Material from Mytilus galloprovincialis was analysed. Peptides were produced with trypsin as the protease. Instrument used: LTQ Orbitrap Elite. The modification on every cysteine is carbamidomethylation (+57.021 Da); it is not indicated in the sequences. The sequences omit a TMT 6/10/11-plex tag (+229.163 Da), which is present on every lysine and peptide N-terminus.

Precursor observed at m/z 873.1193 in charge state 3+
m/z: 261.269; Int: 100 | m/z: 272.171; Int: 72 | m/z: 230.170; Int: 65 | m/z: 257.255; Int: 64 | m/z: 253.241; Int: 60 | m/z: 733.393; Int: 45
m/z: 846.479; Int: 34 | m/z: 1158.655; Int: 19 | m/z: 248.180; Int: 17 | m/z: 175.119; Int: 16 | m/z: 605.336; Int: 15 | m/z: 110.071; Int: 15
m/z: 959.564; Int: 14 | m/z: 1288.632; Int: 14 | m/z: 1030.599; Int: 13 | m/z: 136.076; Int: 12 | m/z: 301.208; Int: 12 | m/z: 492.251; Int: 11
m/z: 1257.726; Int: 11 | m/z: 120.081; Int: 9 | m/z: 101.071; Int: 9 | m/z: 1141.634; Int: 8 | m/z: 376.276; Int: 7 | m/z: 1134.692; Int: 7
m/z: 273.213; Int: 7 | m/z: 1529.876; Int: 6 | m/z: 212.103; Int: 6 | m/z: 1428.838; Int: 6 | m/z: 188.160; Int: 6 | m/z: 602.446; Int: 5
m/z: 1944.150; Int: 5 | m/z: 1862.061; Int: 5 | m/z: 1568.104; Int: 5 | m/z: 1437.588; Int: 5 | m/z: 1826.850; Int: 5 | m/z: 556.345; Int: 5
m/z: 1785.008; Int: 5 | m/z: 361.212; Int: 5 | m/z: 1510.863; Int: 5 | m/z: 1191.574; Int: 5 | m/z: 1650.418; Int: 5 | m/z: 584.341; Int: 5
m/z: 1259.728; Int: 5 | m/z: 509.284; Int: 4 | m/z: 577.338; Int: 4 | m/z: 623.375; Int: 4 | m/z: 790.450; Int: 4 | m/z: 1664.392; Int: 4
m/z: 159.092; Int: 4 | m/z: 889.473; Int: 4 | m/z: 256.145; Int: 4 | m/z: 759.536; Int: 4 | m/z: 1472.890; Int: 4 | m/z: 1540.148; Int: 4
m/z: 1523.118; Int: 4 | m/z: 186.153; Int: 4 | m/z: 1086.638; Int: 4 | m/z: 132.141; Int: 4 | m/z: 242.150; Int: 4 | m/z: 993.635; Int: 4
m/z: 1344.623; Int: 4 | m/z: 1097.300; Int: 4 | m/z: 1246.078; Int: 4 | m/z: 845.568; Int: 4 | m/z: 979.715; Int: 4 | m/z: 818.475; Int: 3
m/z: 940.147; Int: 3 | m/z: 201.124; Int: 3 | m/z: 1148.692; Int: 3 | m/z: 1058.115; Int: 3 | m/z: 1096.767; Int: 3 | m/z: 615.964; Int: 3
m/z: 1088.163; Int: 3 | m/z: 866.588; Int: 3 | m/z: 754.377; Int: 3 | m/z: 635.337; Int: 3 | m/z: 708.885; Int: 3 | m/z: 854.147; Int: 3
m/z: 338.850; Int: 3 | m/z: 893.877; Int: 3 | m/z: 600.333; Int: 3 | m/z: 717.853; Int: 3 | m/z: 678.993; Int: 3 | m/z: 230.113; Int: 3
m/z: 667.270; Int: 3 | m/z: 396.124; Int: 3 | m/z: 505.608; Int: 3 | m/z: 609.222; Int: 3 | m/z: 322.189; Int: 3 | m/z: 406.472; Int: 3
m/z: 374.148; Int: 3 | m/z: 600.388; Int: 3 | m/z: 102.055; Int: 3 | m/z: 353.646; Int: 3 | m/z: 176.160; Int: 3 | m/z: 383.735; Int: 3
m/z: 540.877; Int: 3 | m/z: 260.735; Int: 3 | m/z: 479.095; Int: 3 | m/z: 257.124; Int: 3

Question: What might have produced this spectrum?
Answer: {"MMIQLLQQNPNSLQSFQDPR": 0.99}

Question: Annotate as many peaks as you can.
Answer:
101.071: immonium Q
120.081: immonium F
175.119: y1
230.170: whole tag
272.171: y2
361.212: b1
492.251: b2
577.338: a3
605.336: b3
733.393: b4
846.479: b5
959.564: b6
1191.574: y10
1288.632: y11

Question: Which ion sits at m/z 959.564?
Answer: m/z 959.564 is identified as b6, representing the first 6 residues (MMIQLL), charge 1+.

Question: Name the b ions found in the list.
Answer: b1, b2, b3, b4, b5 and b6.